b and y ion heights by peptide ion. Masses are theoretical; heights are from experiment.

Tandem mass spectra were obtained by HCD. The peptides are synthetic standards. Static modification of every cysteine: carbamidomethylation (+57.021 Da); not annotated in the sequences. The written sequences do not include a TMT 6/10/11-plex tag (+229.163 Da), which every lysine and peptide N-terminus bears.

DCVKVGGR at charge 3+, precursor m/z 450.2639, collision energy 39
175.119 100 y1
232.140 5 y2
289.162 13 y3
345.197 20 b1
373.248 3 y5++
388.230 11 y4
422.782 2 y6++
481.281 32 b4++
502.797 26 y7++
505.228 23 b2
530.815 4 b5++
559.326 6 b6++
604.296 11 b3
745.488 2 y5

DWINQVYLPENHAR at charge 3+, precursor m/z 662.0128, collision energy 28
175.119 6 y1
246.156 2 y2
345.197 2 b1
362.180 40 y6++
383.215 2 y3
418.722 9 y7++
497.258 7 y4
500.254 3 y8++
531.276 16 b2
626.300 5 y5
644.361 36 b3
723.353 100 y6
758.403 17 b4
836.437 19 y7
886.462 33 b5
985.530 19 b6
999.501 34 y8
1098.569 4 y9
1148.594 8 b7
1261.678 2 b8

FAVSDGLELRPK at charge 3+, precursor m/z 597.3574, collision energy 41
237.168 9 y2++
315.218 3 y3++
371.760 42 y4++
376.276 20 y1
377.239 29 b1
436.282 2 y5++
448.276 39 b2
473.328 100 y2
492.824 1 y6++
521.335 54 y7++
547.344 25 b3
578.848 2 y8++
622.364 6 y9++
629.430 2 y3
634.376 8 b4
659.372 4 b10++
671.898 5 y10++
707.417 10 y11++
742.514 7 y4
749.403 30 b5
806.425 33 b6
871.556 3 y5
919.509 11 b7
1041.662 9 y7
1048.551 10 b8
1156.689 3 y8
1161.635 2 b9
1243.721 10 y9
1342.789 2 y10
1413.826 2 y11